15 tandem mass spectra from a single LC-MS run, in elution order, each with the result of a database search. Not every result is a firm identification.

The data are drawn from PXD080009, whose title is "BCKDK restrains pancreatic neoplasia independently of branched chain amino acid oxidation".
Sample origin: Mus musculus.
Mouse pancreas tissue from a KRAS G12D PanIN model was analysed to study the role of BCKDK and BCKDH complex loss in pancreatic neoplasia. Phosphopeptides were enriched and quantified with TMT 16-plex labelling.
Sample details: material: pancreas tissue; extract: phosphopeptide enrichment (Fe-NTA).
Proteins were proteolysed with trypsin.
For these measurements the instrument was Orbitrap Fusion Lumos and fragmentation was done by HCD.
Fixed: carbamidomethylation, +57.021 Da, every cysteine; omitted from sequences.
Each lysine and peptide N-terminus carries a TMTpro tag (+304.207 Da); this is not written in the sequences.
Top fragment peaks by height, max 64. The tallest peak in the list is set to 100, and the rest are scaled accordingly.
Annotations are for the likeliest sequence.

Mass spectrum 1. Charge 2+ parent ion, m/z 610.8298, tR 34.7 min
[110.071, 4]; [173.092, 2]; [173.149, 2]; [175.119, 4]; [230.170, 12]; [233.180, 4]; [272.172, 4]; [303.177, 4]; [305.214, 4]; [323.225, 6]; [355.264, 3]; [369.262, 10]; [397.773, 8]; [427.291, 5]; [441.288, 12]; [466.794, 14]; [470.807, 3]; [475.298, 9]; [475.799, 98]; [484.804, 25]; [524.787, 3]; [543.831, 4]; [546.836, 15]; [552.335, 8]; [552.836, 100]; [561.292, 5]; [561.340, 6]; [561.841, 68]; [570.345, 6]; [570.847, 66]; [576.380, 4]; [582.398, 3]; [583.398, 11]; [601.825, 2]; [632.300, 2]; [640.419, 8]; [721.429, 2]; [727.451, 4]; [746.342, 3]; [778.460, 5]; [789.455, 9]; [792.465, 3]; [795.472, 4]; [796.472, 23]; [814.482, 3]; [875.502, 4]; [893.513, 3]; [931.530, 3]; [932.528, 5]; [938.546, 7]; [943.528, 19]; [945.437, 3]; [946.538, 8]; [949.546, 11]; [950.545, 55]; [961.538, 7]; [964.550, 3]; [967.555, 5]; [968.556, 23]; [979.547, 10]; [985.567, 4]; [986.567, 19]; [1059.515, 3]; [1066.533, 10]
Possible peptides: none found

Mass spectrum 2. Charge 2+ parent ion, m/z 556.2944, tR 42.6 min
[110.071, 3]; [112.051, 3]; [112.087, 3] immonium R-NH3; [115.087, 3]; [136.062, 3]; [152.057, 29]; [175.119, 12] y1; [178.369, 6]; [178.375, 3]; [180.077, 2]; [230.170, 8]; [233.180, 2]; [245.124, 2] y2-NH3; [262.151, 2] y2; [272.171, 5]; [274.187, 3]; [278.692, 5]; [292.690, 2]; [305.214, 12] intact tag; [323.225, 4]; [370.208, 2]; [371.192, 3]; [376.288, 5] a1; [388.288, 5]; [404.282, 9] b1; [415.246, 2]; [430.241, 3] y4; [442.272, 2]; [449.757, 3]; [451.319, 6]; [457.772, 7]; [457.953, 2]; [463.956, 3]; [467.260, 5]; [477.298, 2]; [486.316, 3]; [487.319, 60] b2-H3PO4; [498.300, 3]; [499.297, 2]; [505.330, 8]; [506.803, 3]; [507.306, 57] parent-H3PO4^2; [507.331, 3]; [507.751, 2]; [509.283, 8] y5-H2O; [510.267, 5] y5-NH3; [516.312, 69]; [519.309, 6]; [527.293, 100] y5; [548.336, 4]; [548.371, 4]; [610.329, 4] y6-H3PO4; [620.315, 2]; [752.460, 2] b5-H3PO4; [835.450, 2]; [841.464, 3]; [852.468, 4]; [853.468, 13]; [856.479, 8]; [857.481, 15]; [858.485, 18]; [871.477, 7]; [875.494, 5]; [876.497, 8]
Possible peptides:
1. VT(+79.97)PPASR (confidence 0.85)

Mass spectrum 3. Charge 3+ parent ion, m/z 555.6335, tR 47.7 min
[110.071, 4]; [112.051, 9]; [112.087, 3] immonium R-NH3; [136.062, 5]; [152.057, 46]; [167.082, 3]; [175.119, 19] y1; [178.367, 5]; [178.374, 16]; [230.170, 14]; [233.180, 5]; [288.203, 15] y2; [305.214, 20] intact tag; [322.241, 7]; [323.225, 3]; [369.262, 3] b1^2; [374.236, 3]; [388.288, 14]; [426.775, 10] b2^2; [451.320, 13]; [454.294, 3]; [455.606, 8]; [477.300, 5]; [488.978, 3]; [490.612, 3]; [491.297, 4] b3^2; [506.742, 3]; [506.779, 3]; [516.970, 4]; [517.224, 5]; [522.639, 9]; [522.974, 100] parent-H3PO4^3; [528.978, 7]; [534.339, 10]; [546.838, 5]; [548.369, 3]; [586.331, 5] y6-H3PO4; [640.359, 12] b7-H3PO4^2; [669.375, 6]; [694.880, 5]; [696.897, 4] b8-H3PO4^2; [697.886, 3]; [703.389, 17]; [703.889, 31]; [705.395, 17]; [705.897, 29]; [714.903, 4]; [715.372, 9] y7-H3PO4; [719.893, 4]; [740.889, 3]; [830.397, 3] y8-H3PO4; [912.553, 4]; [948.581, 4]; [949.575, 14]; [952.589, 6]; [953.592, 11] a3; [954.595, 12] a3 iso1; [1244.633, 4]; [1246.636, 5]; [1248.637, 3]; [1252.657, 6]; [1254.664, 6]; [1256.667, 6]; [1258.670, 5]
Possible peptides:
1. KDEGTGT(+79.97)LR (confidence 0.40)
2. KDEGT(+79.97)GTLR (confidence 0.25)

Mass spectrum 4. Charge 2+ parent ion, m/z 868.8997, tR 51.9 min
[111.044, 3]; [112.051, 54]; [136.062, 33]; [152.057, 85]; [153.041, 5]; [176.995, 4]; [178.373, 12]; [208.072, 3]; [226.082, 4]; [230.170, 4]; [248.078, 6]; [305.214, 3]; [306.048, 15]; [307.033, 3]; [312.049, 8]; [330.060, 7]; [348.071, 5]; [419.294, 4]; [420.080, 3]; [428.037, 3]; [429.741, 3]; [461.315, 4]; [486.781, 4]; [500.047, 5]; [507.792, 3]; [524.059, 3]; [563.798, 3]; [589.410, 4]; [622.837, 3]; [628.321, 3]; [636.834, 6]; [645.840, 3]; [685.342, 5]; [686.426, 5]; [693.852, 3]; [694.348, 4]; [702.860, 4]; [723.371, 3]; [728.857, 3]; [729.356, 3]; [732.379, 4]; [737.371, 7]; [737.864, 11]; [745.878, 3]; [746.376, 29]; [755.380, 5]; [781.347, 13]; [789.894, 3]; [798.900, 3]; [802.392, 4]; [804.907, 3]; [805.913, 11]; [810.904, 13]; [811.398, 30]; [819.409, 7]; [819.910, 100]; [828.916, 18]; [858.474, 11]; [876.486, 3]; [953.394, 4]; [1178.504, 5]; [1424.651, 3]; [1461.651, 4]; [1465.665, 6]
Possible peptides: no reliable match

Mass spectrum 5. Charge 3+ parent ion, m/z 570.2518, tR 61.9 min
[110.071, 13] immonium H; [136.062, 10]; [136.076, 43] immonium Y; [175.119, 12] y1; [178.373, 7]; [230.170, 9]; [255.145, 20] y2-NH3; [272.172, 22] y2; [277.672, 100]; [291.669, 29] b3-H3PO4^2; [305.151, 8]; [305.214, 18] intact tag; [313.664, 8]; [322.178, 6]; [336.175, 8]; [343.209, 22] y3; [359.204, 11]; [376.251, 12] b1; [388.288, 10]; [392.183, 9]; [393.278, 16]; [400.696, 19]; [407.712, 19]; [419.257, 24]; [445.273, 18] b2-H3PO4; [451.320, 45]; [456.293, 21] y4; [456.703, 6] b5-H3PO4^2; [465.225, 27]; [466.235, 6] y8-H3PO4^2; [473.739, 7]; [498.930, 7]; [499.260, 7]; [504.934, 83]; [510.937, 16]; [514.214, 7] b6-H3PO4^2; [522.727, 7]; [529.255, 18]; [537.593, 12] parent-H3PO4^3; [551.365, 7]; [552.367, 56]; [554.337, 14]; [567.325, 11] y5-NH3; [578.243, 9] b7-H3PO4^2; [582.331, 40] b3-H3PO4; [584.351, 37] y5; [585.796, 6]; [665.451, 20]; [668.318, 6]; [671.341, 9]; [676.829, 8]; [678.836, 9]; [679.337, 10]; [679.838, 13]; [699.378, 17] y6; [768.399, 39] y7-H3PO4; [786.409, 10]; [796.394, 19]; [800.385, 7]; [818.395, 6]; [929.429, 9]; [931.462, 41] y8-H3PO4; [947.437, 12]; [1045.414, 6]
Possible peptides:
1. AS(+79.97)HYS(+79.97)DQLAPR (confidence 0.99)

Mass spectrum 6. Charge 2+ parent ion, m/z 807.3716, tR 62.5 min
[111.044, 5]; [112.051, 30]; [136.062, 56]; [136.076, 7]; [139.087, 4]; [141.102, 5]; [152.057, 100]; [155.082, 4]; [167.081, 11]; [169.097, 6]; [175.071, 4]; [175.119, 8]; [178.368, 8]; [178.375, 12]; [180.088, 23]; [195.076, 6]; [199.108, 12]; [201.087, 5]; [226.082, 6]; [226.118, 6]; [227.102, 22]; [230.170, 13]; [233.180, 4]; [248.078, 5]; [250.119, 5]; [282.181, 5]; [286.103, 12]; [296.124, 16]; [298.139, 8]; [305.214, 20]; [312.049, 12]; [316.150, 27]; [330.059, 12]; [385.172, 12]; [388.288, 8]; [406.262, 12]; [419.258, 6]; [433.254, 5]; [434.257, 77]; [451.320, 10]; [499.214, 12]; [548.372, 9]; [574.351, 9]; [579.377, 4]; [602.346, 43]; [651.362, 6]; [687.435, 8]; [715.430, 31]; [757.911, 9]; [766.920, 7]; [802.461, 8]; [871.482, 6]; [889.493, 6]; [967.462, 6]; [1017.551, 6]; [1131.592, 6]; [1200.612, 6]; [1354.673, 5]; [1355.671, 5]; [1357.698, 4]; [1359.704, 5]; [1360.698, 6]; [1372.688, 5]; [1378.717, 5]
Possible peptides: unassigned

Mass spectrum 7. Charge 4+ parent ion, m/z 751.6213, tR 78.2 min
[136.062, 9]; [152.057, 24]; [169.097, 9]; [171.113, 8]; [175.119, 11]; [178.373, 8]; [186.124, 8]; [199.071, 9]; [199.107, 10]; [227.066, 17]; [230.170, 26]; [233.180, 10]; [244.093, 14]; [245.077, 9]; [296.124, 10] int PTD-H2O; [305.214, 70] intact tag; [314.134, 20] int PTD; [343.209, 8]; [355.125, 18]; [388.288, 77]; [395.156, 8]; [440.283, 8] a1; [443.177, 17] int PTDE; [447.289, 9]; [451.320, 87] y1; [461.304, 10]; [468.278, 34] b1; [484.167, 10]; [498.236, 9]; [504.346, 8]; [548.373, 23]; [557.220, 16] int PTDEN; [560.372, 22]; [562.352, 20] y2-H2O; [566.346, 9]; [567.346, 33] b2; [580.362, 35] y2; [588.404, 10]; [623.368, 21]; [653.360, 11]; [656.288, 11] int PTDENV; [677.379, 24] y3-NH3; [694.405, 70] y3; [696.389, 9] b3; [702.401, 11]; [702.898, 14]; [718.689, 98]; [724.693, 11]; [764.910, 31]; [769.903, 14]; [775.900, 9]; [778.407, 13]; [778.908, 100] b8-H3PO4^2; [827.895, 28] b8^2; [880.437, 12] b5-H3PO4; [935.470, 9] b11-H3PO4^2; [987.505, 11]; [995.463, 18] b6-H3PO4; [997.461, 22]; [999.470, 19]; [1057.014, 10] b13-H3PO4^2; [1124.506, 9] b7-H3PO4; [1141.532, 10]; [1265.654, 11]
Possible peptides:
1. YVES(+79.97)DDEKPTDENVNEK (confidence 0.98)

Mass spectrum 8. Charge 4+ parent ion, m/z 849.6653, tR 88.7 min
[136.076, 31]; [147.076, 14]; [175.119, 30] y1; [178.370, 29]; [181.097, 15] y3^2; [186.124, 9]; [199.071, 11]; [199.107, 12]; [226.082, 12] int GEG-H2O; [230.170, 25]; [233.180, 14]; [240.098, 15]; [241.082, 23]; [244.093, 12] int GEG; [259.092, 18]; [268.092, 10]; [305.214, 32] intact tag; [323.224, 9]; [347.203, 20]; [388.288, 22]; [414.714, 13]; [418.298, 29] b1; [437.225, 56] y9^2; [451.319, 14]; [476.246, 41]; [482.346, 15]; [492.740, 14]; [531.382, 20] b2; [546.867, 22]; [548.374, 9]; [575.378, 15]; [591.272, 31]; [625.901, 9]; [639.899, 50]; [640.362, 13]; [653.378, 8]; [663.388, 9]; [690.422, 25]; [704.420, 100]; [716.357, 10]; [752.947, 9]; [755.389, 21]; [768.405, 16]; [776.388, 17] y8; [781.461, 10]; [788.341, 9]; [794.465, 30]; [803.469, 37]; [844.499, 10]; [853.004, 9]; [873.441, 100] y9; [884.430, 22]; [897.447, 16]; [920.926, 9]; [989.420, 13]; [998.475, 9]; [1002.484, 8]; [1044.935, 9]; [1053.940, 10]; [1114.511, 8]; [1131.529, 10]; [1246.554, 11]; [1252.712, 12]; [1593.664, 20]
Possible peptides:
1. LLQDCGHFT(+79.97)EKPRT(+79.97)APLGSTGEGR (confidence 0.60)

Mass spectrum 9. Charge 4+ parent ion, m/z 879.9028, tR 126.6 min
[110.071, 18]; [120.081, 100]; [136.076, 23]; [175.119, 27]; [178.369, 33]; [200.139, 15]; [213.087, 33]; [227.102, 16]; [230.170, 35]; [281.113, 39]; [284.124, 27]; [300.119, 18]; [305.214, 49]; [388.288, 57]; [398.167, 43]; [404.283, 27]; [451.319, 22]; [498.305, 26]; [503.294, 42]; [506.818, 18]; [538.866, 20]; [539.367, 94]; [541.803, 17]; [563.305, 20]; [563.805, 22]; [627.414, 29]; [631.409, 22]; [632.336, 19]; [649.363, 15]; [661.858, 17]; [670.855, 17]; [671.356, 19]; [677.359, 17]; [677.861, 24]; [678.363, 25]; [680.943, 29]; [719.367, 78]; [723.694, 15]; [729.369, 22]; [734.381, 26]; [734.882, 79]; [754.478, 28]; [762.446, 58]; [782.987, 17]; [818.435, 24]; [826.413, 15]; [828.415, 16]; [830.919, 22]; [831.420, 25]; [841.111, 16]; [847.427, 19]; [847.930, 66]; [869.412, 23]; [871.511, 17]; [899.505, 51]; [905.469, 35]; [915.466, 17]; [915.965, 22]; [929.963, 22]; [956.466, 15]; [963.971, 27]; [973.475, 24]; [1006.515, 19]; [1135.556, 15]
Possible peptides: unidentified

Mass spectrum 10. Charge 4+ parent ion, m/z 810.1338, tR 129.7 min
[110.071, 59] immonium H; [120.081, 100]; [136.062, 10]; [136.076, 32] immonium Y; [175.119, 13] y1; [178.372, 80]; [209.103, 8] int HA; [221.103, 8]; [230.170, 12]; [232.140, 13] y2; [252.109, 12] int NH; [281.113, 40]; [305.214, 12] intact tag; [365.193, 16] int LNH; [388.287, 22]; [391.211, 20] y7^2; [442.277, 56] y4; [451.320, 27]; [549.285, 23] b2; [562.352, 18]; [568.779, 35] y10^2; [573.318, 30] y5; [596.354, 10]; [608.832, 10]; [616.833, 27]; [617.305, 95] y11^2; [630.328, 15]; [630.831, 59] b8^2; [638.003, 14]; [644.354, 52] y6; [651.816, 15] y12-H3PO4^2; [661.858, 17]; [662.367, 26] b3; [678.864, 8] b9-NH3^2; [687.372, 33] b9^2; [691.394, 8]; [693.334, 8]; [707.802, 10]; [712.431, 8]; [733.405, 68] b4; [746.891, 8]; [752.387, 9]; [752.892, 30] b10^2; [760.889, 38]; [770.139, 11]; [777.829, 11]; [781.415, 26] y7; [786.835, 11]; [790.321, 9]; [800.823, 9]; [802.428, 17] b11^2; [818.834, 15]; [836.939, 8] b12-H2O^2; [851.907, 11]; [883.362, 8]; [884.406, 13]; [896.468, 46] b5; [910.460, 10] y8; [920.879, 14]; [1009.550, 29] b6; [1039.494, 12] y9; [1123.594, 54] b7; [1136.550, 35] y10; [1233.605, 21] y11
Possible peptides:
1. EDLAYLNHIMVSM(+15.99)S(+79.97)PPEEHAMPIGR (confidence 0.95)

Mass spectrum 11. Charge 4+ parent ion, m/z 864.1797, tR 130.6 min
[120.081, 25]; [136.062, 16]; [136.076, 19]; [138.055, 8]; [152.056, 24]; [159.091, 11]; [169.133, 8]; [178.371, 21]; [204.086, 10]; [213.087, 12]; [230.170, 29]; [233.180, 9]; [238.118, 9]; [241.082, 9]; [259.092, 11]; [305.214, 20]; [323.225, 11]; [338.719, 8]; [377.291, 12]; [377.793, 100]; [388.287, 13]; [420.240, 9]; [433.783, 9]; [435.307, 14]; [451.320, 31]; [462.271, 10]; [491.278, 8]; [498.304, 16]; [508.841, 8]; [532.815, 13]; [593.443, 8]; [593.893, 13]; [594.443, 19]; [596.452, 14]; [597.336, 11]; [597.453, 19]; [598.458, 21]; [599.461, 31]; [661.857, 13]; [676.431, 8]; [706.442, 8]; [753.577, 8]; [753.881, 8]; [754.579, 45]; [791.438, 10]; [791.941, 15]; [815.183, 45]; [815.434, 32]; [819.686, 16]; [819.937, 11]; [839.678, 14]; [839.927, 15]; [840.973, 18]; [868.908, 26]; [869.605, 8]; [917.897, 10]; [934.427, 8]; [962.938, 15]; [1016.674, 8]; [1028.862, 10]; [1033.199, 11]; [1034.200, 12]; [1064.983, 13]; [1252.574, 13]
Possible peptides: none found

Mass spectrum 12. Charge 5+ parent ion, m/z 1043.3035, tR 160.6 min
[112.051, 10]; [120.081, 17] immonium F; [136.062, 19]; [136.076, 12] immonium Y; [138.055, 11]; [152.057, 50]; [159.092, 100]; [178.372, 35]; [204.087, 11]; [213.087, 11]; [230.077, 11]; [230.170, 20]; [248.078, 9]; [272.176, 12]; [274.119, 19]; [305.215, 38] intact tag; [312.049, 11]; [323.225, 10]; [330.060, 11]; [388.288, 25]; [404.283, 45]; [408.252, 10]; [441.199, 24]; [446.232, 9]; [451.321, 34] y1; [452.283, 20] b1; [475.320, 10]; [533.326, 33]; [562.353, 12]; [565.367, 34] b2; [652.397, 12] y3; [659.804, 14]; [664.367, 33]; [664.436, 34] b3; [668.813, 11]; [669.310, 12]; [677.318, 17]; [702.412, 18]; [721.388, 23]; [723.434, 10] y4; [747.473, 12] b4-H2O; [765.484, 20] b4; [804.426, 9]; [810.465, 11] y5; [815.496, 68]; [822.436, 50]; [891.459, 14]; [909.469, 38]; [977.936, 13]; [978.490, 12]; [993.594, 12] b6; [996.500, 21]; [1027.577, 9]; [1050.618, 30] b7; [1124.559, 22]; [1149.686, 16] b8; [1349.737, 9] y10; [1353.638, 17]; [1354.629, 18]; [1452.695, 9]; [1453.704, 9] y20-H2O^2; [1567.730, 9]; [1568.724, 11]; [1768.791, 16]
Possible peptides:
1. FIVTLDGVPS(+79.97)PPGYMSDQEEEMCFEGMKPVNQTSASNK (confidence 0.80)
2. FIVTLDGVPSPPGY(+79.97)MSDQEEEMCFEGMKPVNQTSASNK (confidence 0.05)

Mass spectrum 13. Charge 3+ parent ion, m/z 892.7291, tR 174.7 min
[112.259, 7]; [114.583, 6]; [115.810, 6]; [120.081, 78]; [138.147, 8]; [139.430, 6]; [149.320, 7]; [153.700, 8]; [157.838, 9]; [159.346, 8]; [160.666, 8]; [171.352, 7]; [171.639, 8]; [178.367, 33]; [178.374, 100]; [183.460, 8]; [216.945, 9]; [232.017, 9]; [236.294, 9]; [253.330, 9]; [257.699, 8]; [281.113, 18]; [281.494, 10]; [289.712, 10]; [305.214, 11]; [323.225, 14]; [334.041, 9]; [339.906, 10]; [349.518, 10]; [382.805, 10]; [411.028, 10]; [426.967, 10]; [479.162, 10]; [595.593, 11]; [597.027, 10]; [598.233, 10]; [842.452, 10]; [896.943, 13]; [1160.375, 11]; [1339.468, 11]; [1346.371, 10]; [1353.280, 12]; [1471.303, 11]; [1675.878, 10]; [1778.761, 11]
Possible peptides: unknown

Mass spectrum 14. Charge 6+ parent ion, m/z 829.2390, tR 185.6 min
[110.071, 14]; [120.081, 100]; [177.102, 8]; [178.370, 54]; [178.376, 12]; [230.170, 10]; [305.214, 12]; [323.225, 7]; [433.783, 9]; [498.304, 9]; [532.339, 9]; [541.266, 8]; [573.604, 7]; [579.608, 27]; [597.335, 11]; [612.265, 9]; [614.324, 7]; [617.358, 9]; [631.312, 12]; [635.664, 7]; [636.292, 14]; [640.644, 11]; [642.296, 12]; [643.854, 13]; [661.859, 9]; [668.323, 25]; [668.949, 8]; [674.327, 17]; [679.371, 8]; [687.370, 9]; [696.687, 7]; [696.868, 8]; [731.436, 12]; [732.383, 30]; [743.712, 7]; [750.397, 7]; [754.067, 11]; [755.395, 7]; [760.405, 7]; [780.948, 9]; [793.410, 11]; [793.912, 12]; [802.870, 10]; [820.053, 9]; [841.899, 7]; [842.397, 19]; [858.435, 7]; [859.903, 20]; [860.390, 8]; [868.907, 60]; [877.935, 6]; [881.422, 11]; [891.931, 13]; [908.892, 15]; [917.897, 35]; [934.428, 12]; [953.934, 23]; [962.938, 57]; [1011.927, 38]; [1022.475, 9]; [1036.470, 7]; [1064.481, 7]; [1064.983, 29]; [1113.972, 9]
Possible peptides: unidentified

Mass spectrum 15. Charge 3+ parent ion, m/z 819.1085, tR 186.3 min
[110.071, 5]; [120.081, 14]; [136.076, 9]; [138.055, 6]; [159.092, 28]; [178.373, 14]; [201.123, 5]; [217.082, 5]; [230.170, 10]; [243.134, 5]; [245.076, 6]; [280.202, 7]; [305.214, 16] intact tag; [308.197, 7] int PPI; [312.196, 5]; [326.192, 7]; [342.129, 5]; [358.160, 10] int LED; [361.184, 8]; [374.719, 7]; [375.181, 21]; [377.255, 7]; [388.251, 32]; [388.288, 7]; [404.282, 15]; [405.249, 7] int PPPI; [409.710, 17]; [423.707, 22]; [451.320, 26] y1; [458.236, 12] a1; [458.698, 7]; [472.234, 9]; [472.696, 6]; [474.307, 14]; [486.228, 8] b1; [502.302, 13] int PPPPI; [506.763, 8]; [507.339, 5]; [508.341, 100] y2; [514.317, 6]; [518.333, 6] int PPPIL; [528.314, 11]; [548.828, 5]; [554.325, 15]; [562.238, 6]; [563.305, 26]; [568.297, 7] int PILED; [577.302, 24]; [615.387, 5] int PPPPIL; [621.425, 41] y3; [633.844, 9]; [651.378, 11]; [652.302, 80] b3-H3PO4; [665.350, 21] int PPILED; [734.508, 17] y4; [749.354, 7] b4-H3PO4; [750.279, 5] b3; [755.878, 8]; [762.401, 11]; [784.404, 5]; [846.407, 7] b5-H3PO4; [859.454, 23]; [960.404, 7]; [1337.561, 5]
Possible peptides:
1. T(+79.97)PS(+79.97)PPPPILEDIILGK (confidence 0.99)